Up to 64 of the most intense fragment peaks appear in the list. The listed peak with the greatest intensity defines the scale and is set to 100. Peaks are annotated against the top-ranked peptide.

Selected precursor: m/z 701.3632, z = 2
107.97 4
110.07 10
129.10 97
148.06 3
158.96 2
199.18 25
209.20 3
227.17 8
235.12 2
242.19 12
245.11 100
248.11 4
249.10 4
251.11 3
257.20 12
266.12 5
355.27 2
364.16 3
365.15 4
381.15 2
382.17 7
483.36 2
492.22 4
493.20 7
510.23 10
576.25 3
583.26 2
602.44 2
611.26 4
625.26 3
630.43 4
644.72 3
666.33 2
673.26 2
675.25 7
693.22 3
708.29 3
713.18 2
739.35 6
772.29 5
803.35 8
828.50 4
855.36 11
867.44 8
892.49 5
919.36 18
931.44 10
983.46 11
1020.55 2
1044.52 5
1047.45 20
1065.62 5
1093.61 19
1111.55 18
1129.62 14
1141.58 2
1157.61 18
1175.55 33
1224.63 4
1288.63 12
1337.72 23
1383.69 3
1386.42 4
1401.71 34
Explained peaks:
ion	m/z
imm(H)	110.07
y(1)	148.06
a(2)	199.18
b(2)	227.17
int HP	235.12
int LK	242.19
y(2)	245.11
int KK	257.20
int QH	266.12
b(3)	355.27
y(3)-H2O	364.16
int DQH	381.15
y(3)	382.17
b(4)	483.36
y(4)-H2O	492.22
y(4)-NH3	493.20
y(4)	510.23
a(5)	602.44
y(5)	625.26
b(5)	630.43
y(6)-CH4SO	708.29
y(6)	772.29
b(7)-CH4SO	828.50
y(7)-CH4SO	855.36
b(7)	892.49
y(7)	919.36
y(8)-CH4SO	983.46
b(8)	1020.55
y(8)	1047.45
b(9)-CH4SO	1093.61
y(9)-CH4SO	1111.55
a(9)	1129.62
b(9)	1157.61
y(9)	1175.55
y(10)-CH4SO	1224.63
y(10)	1288.63
parent	1401.71
Call: ILKKFM(ox)DQHPE
Estimated confidence: very strong
Modifications: oxidation on M6; Elemental formula: C63H100N16O18S; Precursor error: -0.3 ppm; Matched intensity: 67%; Bonds covered: 10 of 10; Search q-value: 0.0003; Species: Homo sapiens; Measured neutral mass: 1400.712 Da; Stretches of unproven order: none

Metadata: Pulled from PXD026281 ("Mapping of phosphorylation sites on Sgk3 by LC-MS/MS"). Source species: Homo sapiens. Recorded for this sample: strain: HEK 293T cells (expression host); material: purified recombinant Sgk3 protein; extract: GluC digest. Digestion: Glu-C. Instrument for these spectra: Q Exactive. The peak lists were processed by MaxQuant, which moves fragments of known charge to their 1+ m/z.